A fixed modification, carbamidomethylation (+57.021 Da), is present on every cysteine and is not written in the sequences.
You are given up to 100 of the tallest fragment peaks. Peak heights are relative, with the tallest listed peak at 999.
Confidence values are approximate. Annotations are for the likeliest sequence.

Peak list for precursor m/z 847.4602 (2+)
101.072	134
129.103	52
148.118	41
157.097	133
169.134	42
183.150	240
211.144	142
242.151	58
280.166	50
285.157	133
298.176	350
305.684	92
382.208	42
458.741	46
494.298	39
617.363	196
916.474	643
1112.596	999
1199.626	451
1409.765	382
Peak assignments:
* 617.363 = y5
* 916.474 = y8 +PSD
* 458.741 = y8 2+
* 1112.596 = y10 +PV
* 1199.626 = y11 +S
* 1409.765 = y13 +PL
* 157.097 = b1 +(carb)-L
* 285.157 = b2 +Q
* 382.208 = b3 +P
* 129.103 = a1
* 183.150 = internal PL-CO
* 211.144 = internal PL
* 280.166 = internal PLS-H2O
* 298.176 = internal PLS
* 494.298 = internal PLSPV
* 101.072 = immonium Q
Candidates, best first:
1) (carb)-LQPLSPVPSDIEISR (strong)
Molecular formula: C74H124N20O25
Precursor mass error: +0.7 ppm
Share of listed intensity explained: 95%
Cleavages seen: 7 of 14
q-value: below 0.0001

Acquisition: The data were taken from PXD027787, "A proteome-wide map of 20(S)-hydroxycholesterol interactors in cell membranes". Species of origin: Mus musculus. Conditions of this sample: strain: NIH3T3; material: cell lysate; extract: biotinylated 20(S)-hydroxycholesterol probe pulldown. Digest: trypsin. Precursors were fragmented using HCD.